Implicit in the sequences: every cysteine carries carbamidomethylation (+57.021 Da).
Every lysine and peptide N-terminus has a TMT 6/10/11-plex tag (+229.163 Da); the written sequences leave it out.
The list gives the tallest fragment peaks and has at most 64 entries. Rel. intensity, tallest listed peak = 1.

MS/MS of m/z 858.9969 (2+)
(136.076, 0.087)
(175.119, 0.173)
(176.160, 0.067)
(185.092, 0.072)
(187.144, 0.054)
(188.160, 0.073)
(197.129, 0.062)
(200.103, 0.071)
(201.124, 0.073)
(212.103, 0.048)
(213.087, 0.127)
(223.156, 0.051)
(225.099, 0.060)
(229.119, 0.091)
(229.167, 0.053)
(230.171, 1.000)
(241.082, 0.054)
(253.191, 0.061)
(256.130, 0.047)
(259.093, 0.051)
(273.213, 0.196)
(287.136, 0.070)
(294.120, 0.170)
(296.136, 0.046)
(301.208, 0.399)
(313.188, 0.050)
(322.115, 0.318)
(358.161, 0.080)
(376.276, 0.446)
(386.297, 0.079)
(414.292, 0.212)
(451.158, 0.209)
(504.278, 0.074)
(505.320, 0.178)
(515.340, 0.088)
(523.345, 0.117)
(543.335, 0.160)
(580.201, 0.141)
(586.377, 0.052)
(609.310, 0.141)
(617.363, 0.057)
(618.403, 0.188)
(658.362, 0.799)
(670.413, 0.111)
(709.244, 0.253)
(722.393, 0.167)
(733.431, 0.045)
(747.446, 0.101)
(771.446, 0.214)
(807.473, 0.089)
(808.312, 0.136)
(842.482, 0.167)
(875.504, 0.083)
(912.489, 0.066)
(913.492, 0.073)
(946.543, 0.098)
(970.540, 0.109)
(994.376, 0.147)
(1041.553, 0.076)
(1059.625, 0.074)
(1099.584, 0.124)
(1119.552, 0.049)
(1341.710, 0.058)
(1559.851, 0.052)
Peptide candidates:
1. ALEDLAQELEK: high, 99%
Chemical formula: C70[13C]8H131N15[15N]2O25 | Monoisotopic mass: 1715.9711 Da | Backbone bonds with an ion: 10 of 10 | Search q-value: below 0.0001 | Protein match: Spectrin beta chain, erythrocytic (Sptb, P15508) | Position in protein: 472-482 | Species: Mus musculus
Peak assignments:
(136.076, 0.087) (?)
(175.119, 0.173) (?)
(176.160, 0.067) (?)
(185.092, 0.072) (?)
(187.144, 0.054) (?)
(188.160, 0.073) (?)
(197.129, 0.062) (?)
(200.103, 0.071) (internal AQ)
(201.124, 0.073) (internal DL-CO)
(212.103, 0.048) (?)
(213.087, 0.127) (?)
(223.156, 0.051) (?)
(225.099, 0.060) (?)
(229.119, 0.091) (internal DL)
(229.167, 0.053) (?)
(230.171, 1.000) (intact tag)
(241.082, 0.054) (?)
(253.191, 0.061) (?)
(256.130, 0.047) (?)
(259.093, 0.051) (?)
(273.213, 0.196) (a1)
(287.136, 0.070) (?)
(294.120, 0.170) (?)
(296.136, 0.046) (?)
(301.208, 0.399) (b1)
(313.188, 0.050) (internal LAQ)
(322.115, 0.318) (?)
(358.161, 0.080) (internal LED)
(376.276, 0.446) (y1)
(386.297, 0.079) (a2)
(414.292, 0.212) (b2)
(451.158, 0.209) (?)
(504.278, 0.074) (?)
(505.320, 0.178) (y2)
(515.340, 0.088) (a3)
(523.345, 0.117) (?)
(543.335, 0.160) (b3)
(580.201, 0.141) (?)
(586.377, 0.052) (?)
(609.310, 0.141) (?)
(617.363, 0.057) (?)
(618.403, 0.188) (y3)
(658.362, 0.799) (b4)
(670.413, 0.111) (?)
(709.244, 0.253) (?)
(722.393, 0.167) (?)
(733.431, 0.045) (?)
(747.446, 0.101) (y4)
(771.446, 0.214) (b5)
(807.473, 0.089) (?)
(808.312, 0.136) (?)
(842.482, 0.167) (b6)
(875.504, 0.083) (y5)
(912.489, 0.066) (?)
(913.492, 0.073) (?)
(946.543, 0.098) (y6)
(970.540, 0.109) (b7)
(994.376, 0.147) (?)
(1041.553, 0.076) (?)
(1059.625, 0.074) (y7)
(1099.584, 0.124) (b8)
(1119.552, 0.049) (?)
(1341.710, 0.058) (b10)
(1559.851, 0.052) (?)

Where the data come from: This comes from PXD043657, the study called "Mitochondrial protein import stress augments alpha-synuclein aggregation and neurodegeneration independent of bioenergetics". organism=Mus musculus. Experimental condition: material: spinal cord, Triton X-100 insoluble fraction; extract: 0.5% Triton X-100 insoluble fraction. Digestion of the proteins employed trypsin. The instrument in this experiment was Orbitrap Fusion Lumos.